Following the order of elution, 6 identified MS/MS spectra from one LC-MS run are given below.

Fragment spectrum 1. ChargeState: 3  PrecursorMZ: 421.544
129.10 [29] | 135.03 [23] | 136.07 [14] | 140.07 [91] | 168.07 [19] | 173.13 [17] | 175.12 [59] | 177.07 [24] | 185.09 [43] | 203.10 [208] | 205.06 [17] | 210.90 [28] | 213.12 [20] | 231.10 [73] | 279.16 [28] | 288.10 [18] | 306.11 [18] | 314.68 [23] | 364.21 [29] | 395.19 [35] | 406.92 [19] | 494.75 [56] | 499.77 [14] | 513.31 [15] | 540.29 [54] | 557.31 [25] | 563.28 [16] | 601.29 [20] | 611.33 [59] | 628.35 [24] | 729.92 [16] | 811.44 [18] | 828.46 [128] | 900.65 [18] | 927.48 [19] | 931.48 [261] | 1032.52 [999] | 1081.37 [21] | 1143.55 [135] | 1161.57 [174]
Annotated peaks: 175.12 [y1], 557.31 [y4], 279.16 [y4++], 628.35 [y5], 314.68 [y5++], 364.21 [y6++], 828.46 [y7], 931.48 [y8], 1032.52 [y9], 1161.57 [y10], 231.10 [b2], 540.29 [y4-NH3], 611.33 [y5-NH3], 811.44 [y7-NH3], 1143.55 [y10-H2O], 203.10 [a2], 177.07 [internal TC-CO], 205.06 [internal TC], 288.10 [internal TCT-H2O], 306.11 [internal TCT]
Top candidate: TETCTVAPRER - 99%
Elemental formula: C50H87N17O19S; Source protein: Trefoil factor 1 (TFF1, P04155)

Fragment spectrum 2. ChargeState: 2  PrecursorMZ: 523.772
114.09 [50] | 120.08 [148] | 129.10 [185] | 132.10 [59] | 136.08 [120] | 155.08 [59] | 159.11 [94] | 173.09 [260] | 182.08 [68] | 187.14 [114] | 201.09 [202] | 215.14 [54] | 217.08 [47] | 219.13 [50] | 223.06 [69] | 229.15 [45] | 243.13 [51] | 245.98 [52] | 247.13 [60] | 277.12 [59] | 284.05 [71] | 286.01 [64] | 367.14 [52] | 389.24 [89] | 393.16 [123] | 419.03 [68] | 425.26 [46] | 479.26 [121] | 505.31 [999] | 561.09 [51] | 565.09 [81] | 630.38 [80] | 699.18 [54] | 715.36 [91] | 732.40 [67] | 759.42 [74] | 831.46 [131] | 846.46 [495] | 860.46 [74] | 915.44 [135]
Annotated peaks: 132.10 [y1], 389.24 [y3], 630.38 [y5], 759.42 [y6], 846.46 [y7], 201.09 [b2], 915.44 [b8], 114.09 [y1-H2O], 243.13 [y2-H2O], 173.09 [a2]
Top candidate: AESELQKEL - 99%
Elemental formula: C44H75N11O18; Source protein: Protein DPCD (DPCD, Q9BVM2)

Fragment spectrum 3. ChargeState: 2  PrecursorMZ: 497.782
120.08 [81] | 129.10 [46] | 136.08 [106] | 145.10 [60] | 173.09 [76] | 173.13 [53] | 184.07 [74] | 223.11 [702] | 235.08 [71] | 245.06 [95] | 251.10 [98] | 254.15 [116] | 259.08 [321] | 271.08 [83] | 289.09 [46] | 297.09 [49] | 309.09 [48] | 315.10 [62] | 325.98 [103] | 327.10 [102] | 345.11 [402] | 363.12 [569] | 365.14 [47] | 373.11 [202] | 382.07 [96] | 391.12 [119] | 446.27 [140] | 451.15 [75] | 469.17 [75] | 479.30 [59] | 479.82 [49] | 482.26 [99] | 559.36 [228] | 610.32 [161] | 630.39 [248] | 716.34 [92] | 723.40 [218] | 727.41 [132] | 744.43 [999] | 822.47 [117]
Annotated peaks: 482.26 [y4], 610.32 [y5], 723.40 [y6], 822.47 [y7], 173.09 [b2], 254.15 [b3-H2O], 145.10 [a2], 120.08 [immonium F]
Top candidate: ATVLQKTSF - 90%
Elemental formula: C45H75N11O14; Source protein: Dolichyl-diphosphooligosaccharide--protein glycosyltransferase subunit 2 (RPN2, P04844)
Probable co-eluting peptide: SYNAIRTGL (2+, m/z 497.77): 251.10 [b2], 365.14 [b3], 446.27 [y4], 559.36 [y5], 630.39 [y6], 744.43 [y7]

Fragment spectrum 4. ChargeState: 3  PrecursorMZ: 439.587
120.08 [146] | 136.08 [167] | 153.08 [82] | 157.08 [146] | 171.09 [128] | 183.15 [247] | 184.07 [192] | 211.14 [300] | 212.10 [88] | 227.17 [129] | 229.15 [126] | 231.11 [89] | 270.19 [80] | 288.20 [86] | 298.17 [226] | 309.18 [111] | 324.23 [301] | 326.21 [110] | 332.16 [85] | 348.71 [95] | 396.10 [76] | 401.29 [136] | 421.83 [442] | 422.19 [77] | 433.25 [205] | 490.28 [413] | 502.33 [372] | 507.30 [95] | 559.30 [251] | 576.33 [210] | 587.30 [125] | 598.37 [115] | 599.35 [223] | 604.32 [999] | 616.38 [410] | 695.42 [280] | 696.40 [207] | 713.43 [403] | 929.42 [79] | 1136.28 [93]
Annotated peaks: 288.20 [y2], 401.29 [y3], 502.33 [y4], 616.38 [y5], 713.43 [y6], 270.19 [b2], 433.25 [b3], 490.28 [b4], 604.32 [b5], 598.37 [y5-H2O], 599.35 [y5-NH3], 695.42 [y6-H2O], 696.40 [y6-NH3], 348.71 [y6-NH3++], 587.30 [b5-NH3], 576.33 [a5], 212.10 [internal NP], 136.08 [immonium Y]
Top candidate: RLYGNPNTLRL - 99%
Elemental formula: C58H97N19O16; Source protein: Tubulin-specific chaperone C (TBCC, Q15814)

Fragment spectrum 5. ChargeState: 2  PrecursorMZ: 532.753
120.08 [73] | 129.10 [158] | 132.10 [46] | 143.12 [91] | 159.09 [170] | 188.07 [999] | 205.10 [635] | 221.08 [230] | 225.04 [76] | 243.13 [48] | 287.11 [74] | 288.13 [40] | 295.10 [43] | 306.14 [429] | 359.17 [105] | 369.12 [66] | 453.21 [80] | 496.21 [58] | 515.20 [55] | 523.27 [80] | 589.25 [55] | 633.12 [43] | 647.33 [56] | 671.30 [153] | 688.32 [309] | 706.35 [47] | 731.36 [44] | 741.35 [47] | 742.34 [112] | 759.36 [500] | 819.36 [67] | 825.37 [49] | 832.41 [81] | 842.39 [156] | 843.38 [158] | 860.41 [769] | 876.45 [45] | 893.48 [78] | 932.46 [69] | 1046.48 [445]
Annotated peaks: 205.10 [y1], 306.14 [y2], 589.25 [b5], 688.32 [b6], 759.36 [b7], 860.41 [b8], 288.13 [y2-H2O], 359.17 [y3-H2O], 515.20 [b4-NH3], 671.30 [b6-NH3], 741.35 [b7-H2O], 742.34 [b7-NH3], 842.39 [b8-H2O], 843.38 [b8-NH3], 731.36 [a7], 832.41 [a8], 159.09 [immonium W]
Top candidate: KCWNGVATW - 98%
Elemental formula: C49H69N13O12S; Source protein: Anaphase-promoting complex subunit 11 (ANAPC11, Q9NYG5)

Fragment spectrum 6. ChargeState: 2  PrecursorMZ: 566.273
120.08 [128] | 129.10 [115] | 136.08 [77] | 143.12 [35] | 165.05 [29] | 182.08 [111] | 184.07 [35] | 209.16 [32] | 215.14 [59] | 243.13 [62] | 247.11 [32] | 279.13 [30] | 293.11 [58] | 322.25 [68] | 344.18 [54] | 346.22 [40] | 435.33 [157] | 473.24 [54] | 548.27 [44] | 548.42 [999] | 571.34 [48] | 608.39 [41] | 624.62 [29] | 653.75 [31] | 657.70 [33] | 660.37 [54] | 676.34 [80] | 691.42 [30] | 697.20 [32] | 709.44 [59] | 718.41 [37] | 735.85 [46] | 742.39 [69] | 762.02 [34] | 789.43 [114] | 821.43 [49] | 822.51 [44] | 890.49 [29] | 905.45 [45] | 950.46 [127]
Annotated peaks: 182.08 [y1], 571.34 [b5], 718.41 [b6], 821.43 [b7], 950.46 [b8], 293.11 [y2-H2O], 120.08 [immonium F], 136.08 [immonium Y]
Top candidate: KTIEVFCEY - 99%
Elemental formula: C52H78N10O16S; Source protein: AP-1 complex subunit mu-2 (AP1M2, Q9Y6Q5)

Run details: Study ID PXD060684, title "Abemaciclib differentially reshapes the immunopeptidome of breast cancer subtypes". The sample under study is from Homo sapiens. The sample: strain: CAMA-1; material: cell line; health: breast adenocarcinoma (HR+); treatment: abemaciclib. The workflow contained no protease digestion step. Tandem mass spectra were obtained on LTQ FT.